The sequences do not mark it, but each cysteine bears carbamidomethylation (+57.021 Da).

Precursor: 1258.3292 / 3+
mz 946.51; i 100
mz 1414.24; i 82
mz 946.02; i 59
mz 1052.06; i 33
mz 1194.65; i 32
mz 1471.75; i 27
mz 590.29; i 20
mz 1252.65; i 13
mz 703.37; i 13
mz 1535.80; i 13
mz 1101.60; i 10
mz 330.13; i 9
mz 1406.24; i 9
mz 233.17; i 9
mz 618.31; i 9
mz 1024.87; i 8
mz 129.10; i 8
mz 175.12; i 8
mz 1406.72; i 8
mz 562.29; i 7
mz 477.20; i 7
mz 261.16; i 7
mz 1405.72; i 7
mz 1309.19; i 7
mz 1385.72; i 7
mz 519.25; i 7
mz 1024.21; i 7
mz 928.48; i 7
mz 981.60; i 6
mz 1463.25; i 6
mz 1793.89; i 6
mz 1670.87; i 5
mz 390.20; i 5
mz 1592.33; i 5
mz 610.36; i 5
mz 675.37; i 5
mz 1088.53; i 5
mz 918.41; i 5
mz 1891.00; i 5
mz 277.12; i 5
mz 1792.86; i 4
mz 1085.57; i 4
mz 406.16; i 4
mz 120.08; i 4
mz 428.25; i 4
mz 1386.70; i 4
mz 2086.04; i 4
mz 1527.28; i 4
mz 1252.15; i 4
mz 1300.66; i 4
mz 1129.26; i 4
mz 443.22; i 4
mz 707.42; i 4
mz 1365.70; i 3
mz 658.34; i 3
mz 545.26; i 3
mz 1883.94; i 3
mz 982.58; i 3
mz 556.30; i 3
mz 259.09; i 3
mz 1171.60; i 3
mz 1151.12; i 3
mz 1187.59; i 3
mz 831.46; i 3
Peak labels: 120.08 = immonium F | 175.12 = y1 | 233.17 = a2 | 259.09 = internal-EE | 261.16 = b2 | 277.12 = internal-FE | 330.13 = internal-EEA | 390.20 = b3 | 406.16 = internal-FEE | 428.25 = internal-ALKD | 443.22 = internal-EEAL | 477.20 = internal-FEEA | 519.25 = b4 | 562.29 = a5 | 590.29 = b5 | 675.37 = a6 | 703.37 = b6 | 707.42 = y11 2+ | 831.46 = b7 | 928.48 = b8-H2O | 946.02 = y15 2+ | 981.60 = y8 | 1052.06 = y17 2+ | 1101.60 = y18 2+ | 1151.12 = y19 2+ | 1171.60 = y30 3+ | 1194.65 = y20 2+ | 1252.15 = y21 2+ | 1252.65 = p-NH3 3+ | 1300.66 = y22-NH3 2+ | 1309.19 = y22 2+ | 1365.70 = y23 2+ | 1385.72 = b12 | 1405.72 = y24-NH3 2+ | 1414.24 = y24 2+ | 1463.25 = y25-NH3 2+ | 1471.75 = y25 2+ | 1527.28 = y26-NH3 2+ | 1535.80 = y26 2+ | 1592.33 = y27 2+ | 1670.87 = b15 | 1891.00 = y15 | 2086.04 = b19-NH3
Matches:
* LFEEALKDPLNDSVVPDGYQEYLRPVLQQQLR, confident, 99%
Modified residues: none; Calculated monoisotopic mass: 3771.9472 Da; Mass error: +4.9 ppm; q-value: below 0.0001; Protein: Peroxisomal acyl-coenzyme A oxidase 1 (ACX1, O65202)

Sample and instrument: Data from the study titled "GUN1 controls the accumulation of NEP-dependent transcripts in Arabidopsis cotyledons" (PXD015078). Taxon: Arabidopsis thaliana. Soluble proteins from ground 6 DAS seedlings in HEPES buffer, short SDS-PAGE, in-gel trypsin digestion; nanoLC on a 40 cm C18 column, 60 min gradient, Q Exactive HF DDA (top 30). The sample: strain: Col-0; genotype: wild type; material: seedlings (cotyledons); treatment: lincomycin; time: 6 days after sowing; extract: soluble protein fraction. The enzyme used for digestion was trypsin.